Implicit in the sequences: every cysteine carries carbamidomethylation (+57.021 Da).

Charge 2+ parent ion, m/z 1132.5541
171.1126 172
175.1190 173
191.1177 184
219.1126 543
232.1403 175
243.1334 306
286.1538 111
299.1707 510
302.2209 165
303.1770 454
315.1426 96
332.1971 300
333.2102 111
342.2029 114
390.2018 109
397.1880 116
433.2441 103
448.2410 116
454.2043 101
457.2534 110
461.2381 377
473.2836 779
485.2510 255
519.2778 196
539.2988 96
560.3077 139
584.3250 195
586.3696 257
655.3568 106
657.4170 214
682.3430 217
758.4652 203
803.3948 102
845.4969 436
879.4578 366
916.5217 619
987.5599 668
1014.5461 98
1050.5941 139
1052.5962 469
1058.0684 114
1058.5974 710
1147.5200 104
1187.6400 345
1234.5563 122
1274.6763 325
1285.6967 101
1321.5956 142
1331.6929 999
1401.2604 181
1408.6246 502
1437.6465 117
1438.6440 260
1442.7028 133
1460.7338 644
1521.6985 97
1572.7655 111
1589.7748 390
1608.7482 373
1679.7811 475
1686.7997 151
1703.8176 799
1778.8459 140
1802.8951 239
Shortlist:
* AFLEVNEEGSEAAASTAIGIAGR picked at isotope +1 0.90
Mods: none
Calculated mass: 2262.1128 Da
Backbone bonds with an ion: 17 of 22
Protein: Antithrombin-III (SERPINC1, A0A452RZB4)
Identified fragments:
ion	m/z
internal IG	171.1126
y1+	175.1190
a2+	191.1177
b2+	219.1126
y2+	232.1403
internal LE	243.1334
y3-NH3+	286.1538
internal GIAG	299.1707
y3+	303.1770
b3+	332.1971
internal LEV	342.2029
internal FLE	390.2018
a4+	433.2441
b4+	461.2381
y5+	473.2836
b5+	560.3077
y6+	586.3696
b7+	803.3948
y10+	916.5217
y11+	987.5599
y12+	1058.5974
y13+	1187.6400
y14+	1274.6763
y15+	1331.6929
y16+	1460.7338
y17-NH3+	1572.7655
y17+	1589.7748
y18-NH3+	1686.7997
y18+	1703.8176
y19+	1802.8951

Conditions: Biological source: Ursus arctos arctos. Experimental condition: material: blood plasma (EDTA); extract: 50K MWCO filter permeate. Cleavage enzyme: trypsin. Instrument = Q Exactive HF; fragmentation = HCD.